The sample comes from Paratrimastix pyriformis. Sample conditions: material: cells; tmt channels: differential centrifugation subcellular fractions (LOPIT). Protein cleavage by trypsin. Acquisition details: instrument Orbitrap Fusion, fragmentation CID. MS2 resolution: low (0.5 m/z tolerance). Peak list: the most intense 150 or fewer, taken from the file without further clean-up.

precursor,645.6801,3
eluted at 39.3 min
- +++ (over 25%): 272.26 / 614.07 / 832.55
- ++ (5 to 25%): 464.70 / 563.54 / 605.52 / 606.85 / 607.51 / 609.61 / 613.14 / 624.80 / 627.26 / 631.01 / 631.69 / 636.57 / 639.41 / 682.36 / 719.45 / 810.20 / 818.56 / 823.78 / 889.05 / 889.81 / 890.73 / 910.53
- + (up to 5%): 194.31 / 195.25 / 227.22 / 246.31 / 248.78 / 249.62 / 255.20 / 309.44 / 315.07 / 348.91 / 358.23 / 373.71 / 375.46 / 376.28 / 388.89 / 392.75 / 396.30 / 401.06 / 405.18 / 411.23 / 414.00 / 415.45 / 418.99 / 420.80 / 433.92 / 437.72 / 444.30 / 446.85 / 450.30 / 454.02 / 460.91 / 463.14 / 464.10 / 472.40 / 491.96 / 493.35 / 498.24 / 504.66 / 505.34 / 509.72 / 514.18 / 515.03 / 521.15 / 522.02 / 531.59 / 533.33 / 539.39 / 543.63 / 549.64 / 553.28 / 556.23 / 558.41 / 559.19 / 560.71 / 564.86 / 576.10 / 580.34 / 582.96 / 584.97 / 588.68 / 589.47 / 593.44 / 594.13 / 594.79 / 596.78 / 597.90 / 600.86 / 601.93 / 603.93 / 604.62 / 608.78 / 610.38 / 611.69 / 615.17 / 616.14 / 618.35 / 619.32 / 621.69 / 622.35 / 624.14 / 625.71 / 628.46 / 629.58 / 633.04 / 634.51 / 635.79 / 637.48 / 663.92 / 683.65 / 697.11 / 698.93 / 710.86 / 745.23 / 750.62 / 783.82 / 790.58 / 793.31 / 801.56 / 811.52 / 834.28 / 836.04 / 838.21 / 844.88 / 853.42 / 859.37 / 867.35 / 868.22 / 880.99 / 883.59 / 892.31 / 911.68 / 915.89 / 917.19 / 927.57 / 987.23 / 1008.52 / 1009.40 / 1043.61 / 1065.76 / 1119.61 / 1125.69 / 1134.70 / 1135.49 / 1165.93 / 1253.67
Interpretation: [TMT6plex]-QRPNTTPTQPSPEPR
Chance of being right: 99%
Modified residues: a TMT 6/10/11-plex tag on the N-terminus
Formula: C79[13C]4H136N25[15N]O27
Theoretical neutral mass: 1934.0173 Da
Error: +0.6 ppm
Intensity explained: 35%
Backbone bonds with an ion: 6 of 14
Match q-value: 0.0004
From protein: Uncharacterized protein (PAPYR_4969, A0ABQ8UME4)
Residues: 4-18
Order not fixed by the main ion series: Q1-T6, P7-T8, P10-S11, P12-E13
Fragment annotation:
y2: 272.26
y4: 498.24
y6: 682.36
y9: 1008.52
b6: 927.57
b8^2: 563.54
b9: 1253.67
b9^2: 627.26
b11^2: 719.45
b13^2: 832.55
b14^2: 880.99
y2-17: 255.20
b3-18: 593.44
b6-17: 910.53
b6-17 M+1: 911.68
y9 M+1: 1009.40